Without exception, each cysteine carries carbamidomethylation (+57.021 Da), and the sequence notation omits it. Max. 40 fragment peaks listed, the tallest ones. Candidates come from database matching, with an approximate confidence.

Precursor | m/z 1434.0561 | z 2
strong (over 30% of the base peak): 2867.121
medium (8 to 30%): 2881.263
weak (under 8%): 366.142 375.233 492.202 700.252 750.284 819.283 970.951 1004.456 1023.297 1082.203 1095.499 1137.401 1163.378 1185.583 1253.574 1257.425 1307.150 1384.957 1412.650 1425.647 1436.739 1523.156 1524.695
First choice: GSFAEEEEEEEEDDFM[Oxidation]EESEVTVR, probability 0.60
Measured neutral mass: 2866.098 Da
Annotated peaks: b5 = 492.202, y3 = 375.233, y9 = 1095.499, b10 = 1137.401, b7 = 750.284

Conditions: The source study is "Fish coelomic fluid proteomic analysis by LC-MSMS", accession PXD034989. Peptides were produced with trypsin as the protease. Mass spectrometer: timsTOF Pro.